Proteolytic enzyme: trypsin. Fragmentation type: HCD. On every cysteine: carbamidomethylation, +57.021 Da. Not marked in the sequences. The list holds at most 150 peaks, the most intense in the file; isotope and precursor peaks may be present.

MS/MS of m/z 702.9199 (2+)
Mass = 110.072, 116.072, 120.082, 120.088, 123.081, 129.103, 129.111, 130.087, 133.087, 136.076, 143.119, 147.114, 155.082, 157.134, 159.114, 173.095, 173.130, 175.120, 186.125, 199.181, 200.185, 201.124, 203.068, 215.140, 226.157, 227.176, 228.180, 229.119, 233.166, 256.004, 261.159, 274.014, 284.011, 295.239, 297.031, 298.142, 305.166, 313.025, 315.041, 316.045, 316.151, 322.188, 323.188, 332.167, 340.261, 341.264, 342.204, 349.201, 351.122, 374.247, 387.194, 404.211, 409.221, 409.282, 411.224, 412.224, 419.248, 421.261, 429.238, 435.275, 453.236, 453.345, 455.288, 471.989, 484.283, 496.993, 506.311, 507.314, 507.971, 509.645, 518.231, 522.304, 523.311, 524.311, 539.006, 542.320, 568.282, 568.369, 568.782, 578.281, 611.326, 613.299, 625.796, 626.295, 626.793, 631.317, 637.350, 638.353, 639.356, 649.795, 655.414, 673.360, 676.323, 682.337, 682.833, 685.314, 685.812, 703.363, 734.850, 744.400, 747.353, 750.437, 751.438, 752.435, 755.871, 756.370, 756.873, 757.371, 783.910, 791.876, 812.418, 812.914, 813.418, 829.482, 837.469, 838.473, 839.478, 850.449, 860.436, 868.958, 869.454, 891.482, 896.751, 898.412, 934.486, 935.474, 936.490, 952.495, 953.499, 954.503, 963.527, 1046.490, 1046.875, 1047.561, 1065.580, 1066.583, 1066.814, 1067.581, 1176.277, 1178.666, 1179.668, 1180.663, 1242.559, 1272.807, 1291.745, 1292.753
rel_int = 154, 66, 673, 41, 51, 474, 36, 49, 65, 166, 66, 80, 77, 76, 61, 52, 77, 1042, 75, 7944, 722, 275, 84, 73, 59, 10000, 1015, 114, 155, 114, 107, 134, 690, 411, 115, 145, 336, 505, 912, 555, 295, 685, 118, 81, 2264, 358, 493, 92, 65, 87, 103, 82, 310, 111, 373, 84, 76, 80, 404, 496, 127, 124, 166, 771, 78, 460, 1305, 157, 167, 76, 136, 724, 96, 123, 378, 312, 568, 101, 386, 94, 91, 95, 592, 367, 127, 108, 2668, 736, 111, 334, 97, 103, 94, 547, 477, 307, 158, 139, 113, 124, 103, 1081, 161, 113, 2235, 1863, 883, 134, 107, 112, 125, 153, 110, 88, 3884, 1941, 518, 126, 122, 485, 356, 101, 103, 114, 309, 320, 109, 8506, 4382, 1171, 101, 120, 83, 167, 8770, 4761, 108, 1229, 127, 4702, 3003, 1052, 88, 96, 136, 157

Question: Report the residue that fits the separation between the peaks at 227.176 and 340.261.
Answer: Taking the difference yields 113.085, in agreement with leucine or isoleucine (L/I), residue mass 113.084.

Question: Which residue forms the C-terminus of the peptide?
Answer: Arginine (R).

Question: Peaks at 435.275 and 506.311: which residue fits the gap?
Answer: The gap amounts to 71.036; the matching residue is alanine (A) at residue mass 71.037.

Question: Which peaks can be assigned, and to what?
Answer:
y1 +R 175.120
y2 +F 322.188
y3 +L 435.275
y4 +A 506.311
y5 +M 637.350
y6 +I 750.437
y7 +S 837.469
y8 +D 952.495
y9 +I 1065.580
y10 +I 1178.666
y11 +L 1291.745
b2 +LL 227.176
b3 +I 340.261
b4 +I 453.345
b5 +D 568.369
y8-H2O 934.486
y8-NH3 935.474
y9-H2O 1047.561
a2 199.181
internal SI-CO 173.130
internal SI 201.124
internal DS 203.068
internal ID 229.119
internal LF-CO 233.166
internal LF 261.159
internal IDS-H2O 298.142
internal IDS 316.151
internal SIM 332.167
internal IID 342.204
internal IIDS 429.238
internal LIID 455.288
imm(F) 120.082
a2 13C 200.185
b2 13C 228.180
b3 13C 341.264
y4 13C 507.314
y5 13C 638.353
y5 13C2 639.356
y6 13C 751.438
y6 13C2 752.435
y7 13C 838.473
y7 13C2 839.478
y8 13C 953.499
y8 13C2 954.503
y9 13C 1066.583
y9 13C2 1067.581
y10 13C 1179.668
y10 13C2 1180.663
y11 13C 1292.753

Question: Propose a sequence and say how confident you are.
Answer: LLIIDSIMALFR
Certainty: 0.99

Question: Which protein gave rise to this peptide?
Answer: Meiotic recombination protein DMC1/LIM15 homolog (DMC1, Q14565), residues 219 to 230.

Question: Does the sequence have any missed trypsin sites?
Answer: No missed cleavages.